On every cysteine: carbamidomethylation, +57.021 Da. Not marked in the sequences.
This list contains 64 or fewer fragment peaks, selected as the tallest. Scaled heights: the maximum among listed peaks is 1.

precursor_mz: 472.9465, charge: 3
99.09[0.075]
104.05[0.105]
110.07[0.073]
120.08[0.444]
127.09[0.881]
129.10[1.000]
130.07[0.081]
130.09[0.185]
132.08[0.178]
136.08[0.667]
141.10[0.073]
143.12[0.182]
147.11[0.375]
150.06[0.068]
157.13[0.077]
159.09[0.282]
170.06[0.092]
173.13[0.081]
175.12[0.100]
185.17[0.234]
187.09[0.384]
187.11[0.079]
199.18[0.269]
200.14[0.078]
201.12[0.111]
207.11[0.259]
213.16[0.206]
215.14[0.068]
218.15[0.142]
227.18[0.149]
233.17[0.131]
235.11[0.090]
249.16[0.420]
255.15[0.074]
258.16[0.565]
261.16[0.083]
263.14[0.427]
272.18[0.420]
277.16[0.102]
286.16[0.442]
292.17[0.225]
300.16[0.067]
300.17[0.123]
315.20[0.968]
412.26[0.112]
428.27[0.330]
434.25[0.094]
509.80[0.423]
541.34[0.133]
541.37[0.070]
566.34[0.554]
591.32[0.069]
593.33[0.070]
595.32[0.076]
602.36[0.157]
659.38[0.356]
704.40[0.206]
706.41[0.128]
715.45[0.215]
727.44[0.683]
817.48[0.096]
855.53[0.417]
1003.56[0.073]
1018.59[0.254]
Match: VWIYKGE(me)VLPAK (confidence 70%)
Precursor neutral mass: 1415.818 Da
Fragment ions: y1 = 147.11, y2 = 218.15, y3 = 315.20, y7 = 727.44, y8 = 855.53, y8^2 = 428.27, y9 = 1018.59, y9^2 = 509.80, y10^2 = 566.34, y11^2 = 659.38, b2 = 286.16, y1-H2O = 129.10, y1-NH3 = 130.09, y2-H2O = 200.14, y2-NH3 = 201.12, a2 = 258.16, int(VL-CO) = 185.17, int(VL) = 213.16, int(IY-CO) = 249.16, int(WI-CO) = 272.18, int(IY) = 277.16, int(YK) = 292.17, int(GE(me)V) = 300.16, int(WI) = 300.17, imm Y = 136.08, imm W = 159.09

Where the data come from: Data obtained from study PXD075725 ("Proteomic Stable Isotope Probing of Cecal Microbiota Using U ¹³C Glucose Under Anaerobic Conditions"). Proteomic stable isotope probing was used to identify active members of mouse cecal microbiota that assimilate carbon from glucose. Cecal microbiota were incubated anaerobically in deoxygenated M9 medium with 100% U-13C glucose, and proteins were analysed by metaproteomics to measure 13C incorporation. The sample: organism: mouse cecal microbiota; treatment: 100% U-13C glucose labelling; medium: deoxygenated M9 medium with 0.3 g/L sodium thioglycolate; setting: anaerobic incubation. The protease here was trypsin. MS2 spectra: HCD, acquired on Orbitrap Fusion Lumos.